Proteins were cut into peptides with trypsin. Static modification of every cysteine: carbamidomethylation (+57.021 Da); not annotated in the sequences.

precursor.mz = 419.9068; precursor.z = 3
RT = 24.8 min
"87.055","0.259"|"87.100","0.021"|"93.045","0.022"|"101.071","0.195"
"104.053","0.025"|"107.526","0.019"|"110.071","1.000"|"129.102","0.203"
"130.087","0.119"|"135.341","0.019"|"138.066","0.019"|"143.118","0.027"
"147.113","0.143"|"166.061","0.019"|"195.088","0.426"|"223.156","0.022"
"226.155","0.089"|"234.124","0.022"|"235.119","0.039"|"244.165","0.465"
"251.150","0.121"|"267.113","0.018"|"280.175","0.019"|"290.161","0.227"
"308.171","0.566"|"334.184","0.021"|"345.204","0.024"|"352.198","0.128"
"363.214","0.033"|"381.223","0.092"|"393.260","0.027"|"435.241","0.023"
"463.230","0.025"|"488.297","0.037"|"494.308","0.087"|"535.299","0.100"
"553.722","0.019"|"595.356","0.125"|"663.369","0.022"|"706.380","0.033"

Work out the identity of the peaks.
m/z 147.113: y1
m/z 244.165: y2
m/z 381.223: y3
m/z 494.308: y4
m/z 595.356: y5
m/z 195.088: b2
m/z 308.171: b3
m/z 535.299: b5
m/z 129.102: y1-18
m/z 130.087: y1-17
m/z 226.155: y2-18
m/z 363.214: y3-18
m/z 290.161: b3-18
m/z 280.175: a3
m/z 223.156: LH-28 internal
m/z 235.119: HP internal
m/z 251.150: LH internal
m/z 352.198: TLH internal
m/z 87.055: imm N
m/z 101.071: imm Q
m/z 110.071: imm H

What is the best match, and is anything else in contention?
HGILNQTLHPK
Confidence: high, 99%

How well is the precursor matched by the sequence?
The m/z calculates to 419.9069, so the error is -0.3 ppm.

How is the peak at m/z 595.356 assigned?
m/z 595.356 is assigned as y5, that is, the last 5 residues (TLHPK), charge 1+.